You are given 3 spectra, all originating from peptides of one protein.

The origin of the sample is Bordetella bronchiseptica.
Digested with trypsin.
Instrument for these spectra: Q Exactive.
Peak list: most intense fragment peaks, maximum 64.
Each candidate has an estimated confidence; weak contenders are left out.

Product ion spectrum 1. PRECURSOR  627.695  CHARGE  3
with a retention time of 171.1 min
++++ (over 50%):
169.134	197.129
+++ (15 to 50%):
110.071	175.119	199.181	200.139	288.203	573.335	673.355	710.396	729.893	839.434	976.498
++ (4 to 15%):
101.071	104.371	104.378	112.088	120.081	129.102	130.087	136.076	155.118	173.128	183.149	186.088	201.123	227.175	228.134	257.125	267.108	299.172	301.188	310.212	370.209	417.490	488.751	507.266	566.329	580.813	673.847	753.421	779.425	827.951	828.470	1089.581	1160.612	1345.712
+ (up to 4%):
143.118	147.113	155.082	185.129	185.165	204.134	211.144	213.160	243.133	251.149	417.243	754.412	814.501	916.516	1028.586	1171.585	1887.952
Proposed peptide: LLPVLGQALHEHGVELR [firm, 99%]
Peak identities:
101.071: imm Q
110.071: imm H
112.088: imm R-NH3
169.134: internal PV-CO
175.119: y1
183.149: internal LP-CO
185.129: internal AL
185.165: internal VL-CO
186.088: internal GQ
197.129: internal PV
199.181: a2
211.144: internal LP
213.160: internal VL
227.175: b2
243.133: internal EL
251.149: internal LH
257.125: internal GQA
267.108: internal HE
288.203: y2
299.172: internal LGQ
310.212: internal LPV
370.209: internal LGQA
417.243: y3
488.751: y8^2
566.329: internal PVLGQA
573.335: y5
580.813: y10^2
673.355: y12^2
710.396: y6
729.893: y13^2
779.425: y14^2
827.951: y15^2
839.434: y7
976.498: y8
1089.581: y9
1160.612: y10
1345.712: y12

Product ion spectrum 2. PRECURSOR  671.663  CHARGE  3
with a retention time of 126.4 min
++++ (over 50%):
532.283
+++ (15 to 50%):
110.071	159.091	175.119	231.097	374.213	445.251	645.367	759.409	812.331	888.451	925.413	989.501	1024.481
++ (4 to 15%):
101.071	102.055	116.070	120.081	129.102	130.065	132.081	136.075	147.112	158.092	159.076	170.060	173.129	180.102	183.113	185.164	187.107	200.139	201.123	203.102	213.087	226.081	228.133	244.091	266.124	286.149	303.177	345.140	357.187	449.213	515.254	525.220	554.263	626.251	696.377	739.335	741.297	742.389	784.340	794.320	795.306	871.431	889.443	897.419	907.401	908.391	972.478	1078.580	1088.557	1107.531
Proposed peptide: WGSGHTDAIVTENLSAAQR [firm, 99%]
Peak identities:
101.071: imm Q
102.055: imm E
110.071: imm H
158.092: y1-NH3
159.076: internal SA
159.091: imm W
173.129: internal VT-CO
175.119: y1
183.113: internal VT-H2O
200.139: internal NL-CO
201.123: internal VT
203.102: internal TE-CO
213.087: internal TE-H2O
226.081: internal EN-H2O
228.133: internal NL
231.097: internal TE
244.091: internal EN
286.149: y2-NH3
303.177: y2
345.140: internal TEN
357.187: y3-NH3
374.213: y3
445.251: y4
515.254: y5-NH3
525.220: b5
532.283: y5
554.263: b11-H2O^2
645.367: y6
741.297: b7
742.389: y7-NH3
759.409: y7
784.340: a8
794.320: b8-H2O
812.331: b8
871.431: y8-NH3
888.451: y8
897.419: a9
907.401: b9-H2O
925.413: b9
972.478: y9-NH3
989.501: y9
1024.481: b10

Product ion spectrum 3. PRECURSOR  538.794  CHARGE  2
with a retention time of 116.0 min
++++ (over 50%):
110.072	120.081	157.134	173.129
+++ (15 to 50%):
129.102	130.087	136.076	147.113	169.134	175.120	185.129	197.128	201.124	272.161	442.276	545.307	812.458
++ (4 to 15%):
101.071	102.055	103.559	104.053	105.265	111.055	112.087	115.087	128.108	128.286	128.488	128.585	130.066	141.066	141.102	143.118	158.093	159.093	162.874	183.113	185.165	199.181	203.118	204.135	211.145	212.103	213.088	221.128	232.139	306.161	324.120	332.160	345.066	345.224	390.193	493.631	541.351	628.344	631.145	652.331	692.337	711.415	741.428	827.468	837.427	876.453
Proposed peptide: SIALM(+15.99)AEGLR [firm, 99%]
Peak identities:
102.055: imm E
104.053: imm M
112.087: imm R-NH3
158.093: y1-NH3
173.129: a2
175.120: y1
183.113: b2-H2O
201.124: b2
272.161: b3
345.224: y3
545.307: y5
628.344: y6-CH4SO
692.337: y6
741.428: y7-CH4SO
812.458: y8-CH4SO
876.453: y8

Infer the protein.
Gamma-glutamyl phosphate reductase (proA, Q7WH30).

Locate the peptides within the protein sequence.
SIALMAEGLR (78-87), LLPVLGQALHEHGVELR (275-291), WGSGHTDAIVTENLSAAQR (338-356).

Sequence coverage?
11%, that is 46 of 419 residues.